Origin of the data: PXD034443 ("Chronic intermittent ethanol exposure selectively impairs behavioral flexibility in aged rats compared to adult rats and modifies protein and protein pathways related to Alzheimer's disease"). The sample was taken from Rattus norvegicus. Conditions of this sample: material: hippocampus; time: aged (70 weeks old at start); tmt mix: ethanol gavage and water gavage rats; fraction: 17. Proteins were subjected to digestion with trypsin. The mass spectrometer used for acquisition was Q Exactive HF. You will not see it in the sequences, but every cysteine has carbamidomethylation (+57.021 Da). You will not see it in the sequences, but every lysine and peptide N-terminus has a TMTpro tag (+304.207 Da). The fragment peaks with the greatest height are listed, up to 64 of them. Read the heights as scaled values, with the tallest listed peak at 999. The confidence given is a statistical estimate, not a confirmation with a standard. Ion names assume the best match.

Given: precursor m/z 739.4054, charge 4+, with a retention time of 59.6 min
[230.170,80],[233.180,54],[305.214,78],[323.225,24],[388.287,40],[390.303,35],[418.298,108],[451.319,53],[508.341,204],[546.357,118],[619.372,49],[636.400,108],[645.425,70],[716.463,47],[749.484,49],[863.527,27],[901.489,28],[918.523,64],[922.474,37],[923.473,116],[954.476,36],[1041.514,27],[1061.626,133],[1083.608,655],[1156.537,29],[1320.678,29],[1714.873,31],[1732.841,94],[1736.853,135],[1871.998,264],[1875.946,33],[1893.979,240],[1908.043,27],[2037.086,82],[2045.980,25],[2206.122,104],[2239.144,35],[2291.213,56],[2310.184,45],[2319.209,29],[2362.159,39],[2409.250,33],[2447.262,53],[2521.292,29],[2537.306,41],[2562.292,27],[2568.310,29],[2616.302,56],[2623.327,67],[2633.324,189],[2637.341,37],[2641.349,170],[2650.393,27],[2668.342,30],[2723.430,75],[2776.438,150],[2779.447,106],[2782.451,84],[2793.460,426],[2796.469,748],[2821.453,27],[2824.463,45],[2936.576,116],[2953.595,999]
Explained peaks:
451.319,y1
508.341,y2
636.400,y3
749.484,y4
863.527,y5
1061.626,y7
1908.043,y11
2037.086,y12
2239.144,y14
2310.184,y15
2409.250,y16
2537.306,y17
418.298,b1
546.357,b2
645.425,b3
716.463,b4
918.523,b6
1893.979,b11
2206.122,b14
2319.209,b15
2447.262,b16
619.372,y3-NH3
901.489,b6-NH3
390.303,a1
2291.213,a15
305.214,tag ion
Call: LQVASDENYKDPTNLQGK, carrying a sodium ion in place of a proton (+21.982 Da) at an undetermined site
Posterior probability: 90%
Neutral mass: 2953.592 Da